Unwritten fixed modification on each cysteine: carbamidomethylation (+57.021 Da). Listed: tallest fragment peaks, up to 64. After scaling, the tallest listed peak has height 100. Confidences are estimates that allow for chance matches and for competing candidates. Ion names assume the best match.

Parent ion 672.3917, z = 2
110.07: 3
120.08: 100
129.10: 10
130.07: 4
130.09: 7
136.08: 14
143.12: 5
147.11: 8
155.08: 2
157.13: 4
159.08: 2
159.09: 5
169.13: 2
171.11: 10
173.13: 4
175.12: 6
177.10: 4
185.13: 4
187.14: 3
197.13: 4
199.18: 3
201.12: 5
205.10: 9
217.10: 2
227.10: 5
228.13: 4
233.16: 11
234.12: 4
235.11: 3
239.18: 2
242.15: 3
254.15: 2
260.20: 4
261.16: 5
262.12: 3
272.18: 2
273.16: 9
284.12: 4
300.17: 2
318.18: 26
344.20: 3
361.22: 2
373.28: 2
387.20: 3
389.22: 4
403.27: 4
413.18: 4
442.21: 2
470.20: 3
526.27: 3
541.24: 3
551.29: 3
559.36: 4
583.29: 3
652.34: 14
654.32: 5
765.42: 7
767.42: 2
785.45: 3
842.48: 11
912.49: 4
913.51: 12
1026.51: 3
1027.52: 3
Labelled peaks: Imm-F = 120.08, b(3) = 318.18, y(8) = 913.51, int. FL-28 = 233.16, y(7) = 842.48, b(2) = 171.11, y(1)-18 = 129.10, int. GF = 205.10, y(1) = 147.11, y(1)-17 = 130.09, int. FL = 261.16, a(2) = 143.12, int. PE = 227.10, Imm-W = 159.09, int. PEW = 413.18, int. GPE = 284.12, int. GF-28 = 177.10, int. LA = 185.13, int. LA-28 = 157.13, int. GFLA = 389.22, y(2) = 260.20, y(4) = 559.36, int. GPEW = 470.20, y(6) = 785.45, int. PEWI = 526.27, int. LAG = 242.15, int. GP = 155.08, b(3)-18 = 300.17, y(3) = 373.28
First choice: IGFLAGPEWIIK
Posterior probability: 99%
Lower-ranked matches: none in contention
Modifications: none
Error: +2.9 ppm
Bonds covered: 9 of 11
Precursor neutral mass: 1342.769 Da
Residues the ladder does not order: I1-G2, P7-E8

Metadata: Enzymatic digestion was performed using trypsin. Acquisition details: instrument Q Exactive, fragmentation HCD.